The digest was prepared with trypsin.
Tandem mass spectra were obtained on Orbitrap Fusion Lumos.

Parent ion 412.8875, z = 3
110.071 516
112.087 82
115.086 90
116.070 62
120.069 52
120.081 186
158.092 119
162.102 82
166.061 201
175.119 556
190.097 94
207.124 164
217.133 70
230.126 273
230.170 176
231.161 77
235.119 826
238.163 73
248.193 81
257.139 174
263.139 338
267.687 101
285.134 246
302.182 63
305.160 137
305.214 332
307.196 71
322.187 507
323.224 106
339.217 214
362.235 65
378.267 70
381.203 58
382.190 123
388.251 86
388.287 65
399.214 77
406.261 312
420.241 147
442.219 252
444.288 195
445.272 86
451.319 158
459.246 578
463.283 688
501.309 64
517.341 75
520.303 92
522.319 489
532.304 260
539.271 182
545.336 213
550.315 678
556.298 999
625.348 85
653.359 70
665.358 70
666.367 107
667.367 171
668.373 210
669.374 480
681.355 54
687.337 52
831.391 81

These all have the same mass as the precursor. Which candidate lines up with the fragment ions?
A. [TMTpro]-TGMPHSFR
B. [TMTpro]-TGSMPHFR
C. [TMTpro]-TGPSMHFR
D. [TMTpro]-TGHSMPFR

B

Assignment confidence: very strong, 99%
Explained peaks:
175.119,y1
322.187,y2
459.246,y3
230.126,y3++
556.298,y4
687.337,y5
831.391,y7
406.261,b1
463.283,b2
550.315,b3
681.355,b4
158.092,y1-NH3
305.160,y2-NH3
442.219,y3-NH3
539.271,y4-NH3
445.272,b2-H2O
532.304,b3-H2O
378.267,a1
522.319,a3
653.359,a4
207.124,internal PH-CO
235.119,internal PH
257.139,internal HF-CO
285.134,internal HF
110.071,imm H
112.087,imm R-NH3
120.081,imm F
305.214,tag ion